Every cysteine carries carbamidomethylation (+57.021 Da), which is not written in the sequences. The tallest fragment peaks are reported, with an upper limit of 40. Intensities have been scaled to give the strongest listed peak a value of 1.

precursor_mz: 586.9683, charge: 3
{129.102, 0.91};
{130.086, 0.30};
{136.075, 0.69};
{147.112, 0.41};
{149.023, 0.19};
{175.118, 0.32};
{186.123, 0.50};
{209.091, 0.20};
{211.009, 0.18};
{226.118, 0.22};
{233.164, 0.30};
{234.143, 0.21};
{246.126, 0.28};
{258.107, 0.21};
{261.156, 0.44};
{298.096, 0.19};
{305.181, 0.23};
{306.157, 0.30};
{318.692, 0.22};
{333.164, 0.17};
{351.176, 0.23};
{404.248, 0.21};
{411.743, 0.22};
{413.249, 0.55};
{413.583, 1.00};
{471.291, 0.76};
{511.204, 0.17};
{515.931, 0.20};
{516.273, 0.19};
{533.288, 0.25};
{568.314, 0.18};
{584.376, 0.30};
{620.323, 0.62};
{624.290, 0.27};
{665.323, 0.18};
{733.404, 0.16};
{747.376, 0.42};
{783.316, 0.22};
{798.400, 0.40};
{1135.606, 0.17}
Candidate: NVHCLPTDTHLPLNK
Confidence: near certain, 99%
Modified residues: only the fixed ones
Formula: C76H123N23O23S
Theoretical neutral mass: 1757.8883 Da
Mass error: -3.0 ppm
Explained intensity: 43%
Interpreted peaks:
{129.102, 0.91} = y1-H2O;
{130.086, 0.30} = y1-NH3;
{136.075, 0.69} = unknown;
{147.112, 0.41} = y1;
{149.023, 0.19} = unknown;
{175.118, 0.32} = unknown;
{186.123, 0.50} = a2;
{209.091, 0.20} = unknown;
{211.009, 0.18} = unknown;
{226.118, 0.22} = unknown;
{233.164, 0.30} = unknown;
{234.143, 0.21} = unknown;
{246.126, 0.28} = unknown;
{258.107, 0.21} = unknown;
{261.156, 0.44} = y2;
{298.096, 0.19} = unknown;
{305.181, 0.23} = unknown;
{306.157, 0.30} = unknown;
{318.692, 0.22} = unknown;
{333.164, 0.17} = b3-H2O;
{351.176, 0.23} = b3;
{404.248, 0.21} = unknown;
{411.743, 0.22} = y7++;
{413.249, 0.55} = unknown;
{413.583, 1.00} = unknown;
{471.291, 0.76} = y4;
{511.204, 0.17} = b4;
{515.931, 0.20} = y13+++;
{516.273, 0.19} = y13+++ iso1;
{533.288, 0.25} = unknown;
{568.314, 0.18} = y10++;
{584.376, 0.30} = y5;
{620.323, 0.62} = unknown;
{624.290, 0.27} = b5;
{665.323, 0.18} = PTDTHL internal;
{733.404, 0.16} = unknown;
{747.376, 0.42} = unknown;
{783.316, 0.22} = unknown;
{798.400, 0.40} = unknown;
{1135.606, 0.17} = y10

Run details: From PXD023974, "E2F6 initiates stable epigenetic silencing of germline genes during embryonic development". Sampled organism(s): Mus musculus. Sample details: strain: E14TG2a embryonic stem cells; material: nuclear extract; genotype: control (no tagged E2F6); treatment: anti-HA immunoprecipitation. The mass spectrometer was Q Exactive Plus.